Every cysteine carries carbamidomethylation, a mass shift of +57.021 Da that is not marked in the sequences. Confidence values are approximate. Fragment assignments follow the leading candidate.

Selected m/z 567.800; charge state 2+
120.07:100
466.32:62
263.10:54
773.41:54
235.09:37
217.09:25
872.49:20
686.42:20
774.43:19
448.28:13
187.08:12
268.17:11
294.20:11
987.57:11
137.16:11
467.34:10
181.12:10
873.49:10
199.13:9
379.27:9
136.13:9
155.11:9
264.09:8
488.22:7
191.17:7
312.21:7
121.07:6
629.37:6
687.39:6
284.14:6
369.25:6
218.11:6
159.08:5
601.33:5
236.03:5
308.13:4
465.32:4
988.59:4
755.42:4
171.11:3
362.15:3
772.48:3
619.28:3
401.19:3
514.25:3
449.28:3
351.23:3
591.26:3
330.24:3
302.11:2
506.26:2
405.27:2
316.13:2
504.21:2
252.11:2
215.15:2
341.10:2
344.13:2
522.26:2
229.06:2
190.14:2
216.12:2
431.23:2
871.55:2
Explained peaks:
mz,ion
155.11,y1
268.17,y2
369.25,y3
466.32,y4
629.37,y5
686.42,y6
773.41,y7
872.49,y8
987.57,y9
263.10,b2
362.15,b3
506.26,b5
137.16,y1-H2O
351.23,y3-H2O
448.28,y4-H2O
755.42,y7-H2O
344.13,b3-H2O
431.23,b4-H2O
488.22,b5-H2O
235.09,a2
136.13,immonium Y
467.34,y4 iso1
687.39,y6 iso1
774.43,y7 iso1
873.49,y8 iso1
988.59,y9 iso1
Suggested sequence: FDVSGYPTIK(+8) [about even, 50%] or FDVSGYPTLK(+8) [about even, 50%]
Neutral mass: 1133.585 Da

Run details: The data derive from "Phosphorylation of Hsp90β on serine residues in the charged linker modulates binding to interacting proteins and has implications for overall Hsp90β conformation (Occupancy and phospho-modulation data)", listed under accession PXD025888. Organism(s): Homo sapiens. Measurements were performed with Orbitrap Fusion as the instrument. Expect fragment mass errors of up to 0.5 m/z.